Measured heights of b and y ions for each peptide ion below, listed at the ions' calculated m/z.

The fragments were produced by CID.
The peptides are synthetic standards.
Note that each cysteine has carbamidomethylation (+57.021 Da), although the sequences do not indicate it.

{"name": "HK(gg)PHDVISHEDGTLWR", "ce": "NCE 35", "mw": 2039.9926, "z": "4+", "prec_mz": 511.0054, "mz_array": [175.1190, 181.1028, 237.6448, 239.1321, 243.7858, 288.1686, 307.6615, 314.5032, 316.6794, 338.4982, 343.5139, 361.1983, 365.1750, 367.5088, 374.1928, 380.2041, 389.2002, 405.2035, 414.7092, 432.2144, 438.7141, 470.5567, 471.2512, 474.2823, 476.5686, 477.2568, 489.5639, 514.7672, 522.2549, 523.2465, 550.7596, 554.6059, 560.9412, 575.3300, 583.2967, 607.3016, 614.3157, 622.9676, 632.3515, 635.3185, 647.8180, 656.8359, 705.3315, 714.3493, 729.3427, 733.8422, 747.3784, 782.8788, 784.3660, 828.4111, 831.4052, 840.9081, 876.4210, 941.4952, 1013.4799, 1028.5272, 1100.5120], "intensity_array": [6, 1, 2, 1, 2, 1, 33, 2, 2, 4, 2, 27, 47, 6, 12, 69, 43, 2, 41, 82, 10, 100, 38, 29, 6, 6, 26, 8, 6, 6, 14, 43, 8, 16, 40, 30, 10, 6, 54, 33, 15, 38, 16, 54, 9, 1, 55, 5, 5, 2, 1, 3, 18, 3, 2, 2, 2], "ann": ["y1", "y2++", "y3++", "b3++", "b5+++", "y4++", "b4++", "b7+++", "y5++", "y8+++", "b8+++", "y2", "b5++", "y9+++", "y6++", "b2", "b9+++", "y10+++", "b6++", "b10+++", "y7++", "b11+++", "b7++", "y3", "y12+++", "b3", "b12+++", "b8++", "y13+++", "b13+++", "y9++", "y14+++", "b14+++", "y4", "b9++", "y10++", "b4", "b15+++", "y5", "y15+++", "b10++", "y11++", "b11++", "y12++", "b5", "b12++", "y6", "y13++", "b13++", "b6", "y14++", "b14++", "y7", "b7", "y8", "b8", "y9"]}

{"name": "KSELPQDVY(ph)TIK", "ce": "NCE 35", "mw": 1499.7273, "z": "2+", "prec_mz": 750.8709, "mz_array": [216.1343, 260.1969, 345.1768, 361.2445, 458.2609, 522.2441, 555.3137, 570.7523, 578.7861, 604.2742, 621.2761, 643.3074, 677.8182, 683.3723, 686.8234, 703.3426, 798.3992, 818.3696, 897.4677, 946.4282, 1043.4810, 1140.4973, 1156.5649, 1241.5449, 1285.6075, 1354.6290, 1372.6396], "intensity_array": [2, 2, 4, 3, 20, 9, 2, 5, 4, 15, 3, 1, 2, 8, 6, 24, 18, 8, 15, 2, 100, 5, 17, 6, 3, 18, 17], "ann": ["b2", "y2", "b3", "y3", "b4", "y8++", "b5", "b9++", "y9++", "y4", "b10++", "y10++", "b11++", "b6", "y11++", "y5", "b7", "y6", "b8", "y7", "y8", "b9", "y9", "b10", "y10", "b11", "y11"]}

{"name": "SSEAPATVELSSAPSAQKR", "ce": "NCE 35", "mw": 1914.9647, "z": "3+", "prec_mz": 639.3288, "mz_array": [304.1139, 375.1510, 587.3148, 686.3944, 687.3728, 722.8914, 771.4177, 806.9363, 871.4338, 872.3996], "intensity_array": [2, 6, 2, 2, 2, 2, 100, 38, 39, 4], "ann": ["b3", "b4", "y11++", "y6", "y13++", "y14++", "y15++", "y16++", "b18++", "b9"]}

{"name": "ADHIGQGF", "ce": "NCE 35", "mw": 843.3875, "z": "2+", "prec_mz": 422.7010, "mz_array": [166.0863, 187.0713, 223.1077, 324.1302, 329.6690, 340.1616, 351.1663, 387.1825, 408.1878, 437.2143, 494.2358, 521.2719, 622.2944, 658.3307, 679.3158, 773.3577], "intensity_array": [64, 2, 82, 20, 3, 12, 4, 5, 20, 22, 9, 12, 100, 4, 73, 2], "ann": ["y1", "b2", "y2", "b3", "y6++", "b7++", "y3", "y7++", "y4", "b4", "b5", "y5", "b6", "y6", "b7", "y7"]}

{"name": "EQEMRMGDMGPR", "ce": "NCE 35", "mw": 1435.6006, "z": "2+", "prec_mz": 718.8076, "mz_array": [258.1085, 272.1717, 329.1932, 382.1649, 387.1510, 403.1702, 460.2337, 489.1944, 518.1915, 525.7357, 554.7147, 575.2606, 583.2254, 590.2570, 631.7518, 632.2820, 654.2863, 674.2927, 763.3226, 805.3331, 862.3546, 977.3815, 1108.4220, 1165.4435, 1262.4962], "intensity_array": [2, 6, 4, 4, 6, 2, 100, 1, 2, 12, 8, 12, 2, 8, 5, 16, 39, 20, 7, 5, 4, 96, 2, 1, 5], "ann": ["b2", "y2", "y3", "y7++", "b3", "b6++", "y4", "b8++", "b4", "y9++", "b9++", "y5", "b10++", "y10++", "b11++", "y6", "y11++", "b5", "y7", "b6", "b7", "b8", "b9", "b10", "b11"]}